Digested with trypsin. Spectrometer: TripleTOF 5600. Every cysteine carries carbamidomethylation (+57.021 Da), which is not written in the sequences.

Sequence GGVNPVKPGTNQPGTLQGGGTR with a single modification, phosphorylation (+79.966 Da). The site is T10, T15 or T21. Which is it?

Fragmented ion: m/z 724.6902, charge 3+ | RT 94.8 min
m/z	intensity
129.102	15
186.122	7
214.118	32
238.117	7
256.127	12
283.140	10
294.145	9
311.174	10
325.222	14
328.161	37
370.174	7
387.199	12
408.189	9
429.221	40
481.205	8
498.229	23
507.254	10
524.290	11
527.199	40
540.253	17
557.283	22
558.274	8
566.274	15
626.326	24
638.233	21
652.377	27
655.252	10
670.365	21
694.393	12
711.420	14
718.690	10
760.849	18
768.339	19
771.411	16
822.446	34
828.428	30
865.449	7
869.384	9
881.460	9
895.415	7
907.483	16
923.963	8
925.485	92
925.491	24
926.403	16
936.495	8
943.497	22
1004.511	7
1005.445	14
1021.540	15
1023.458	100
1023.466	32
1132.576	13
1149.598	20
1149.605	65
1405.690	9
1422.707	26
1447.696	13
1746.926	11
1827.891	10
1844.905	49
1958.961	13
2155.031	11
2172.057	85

When tested against y5 at 527.199, y6 at 655.252 and y7 at 768.339, the placement at T21 holds and the placement at T15 does not. The assignment to T21 agrees with y5 at 527.199, y10 at 1023.458 and b12 at 1149.598, while the assignment to T10 does not. Assigned site T21: GGVNPVKPGTNQPGTLQGGGT(ph)R.

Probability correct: 99%
Annotation: y5 527.199 | y6 655.252 | y7 768.339 | y8 869.384 | y9 926.403 | y10 1023.458 | y15^2+ 760.849 | y18 1844.905 | y19 1958.961 | b3 214.118 | b4 328.161 | b6 524.290 | b7 652.377 | b10 907.483 | b11 1021.540 | b12 1149.598 | y5-H3PO4 429.221 | y6-H3PO4 557.283 | y6-NH3 638.233 | y7-H3PO4 670.365 | y8-H3PO4 771.411 | y9-H3PO4 828.428 | y10-H3PO4 925.485 | y10-H2O 1005.445 | y15-H3PO4 1422.707 | y18-H3PO4 1746.926 | y18-NH3 1827.891 | b5-NH3 408.189 | b6-NH3 507.254 | b11-NH3 1004.511 | b12-NH3 1132.576 | a3 186.122 | precursor-H2O^3+ 718.690 | precursor 2172.057 | PGT-H2O internal 238.117 | PGT internal 256.127 | QPG internal 283.140 | PVK internal 325.222 | PGTN internal 370.174 | PGTNQ internal 498.229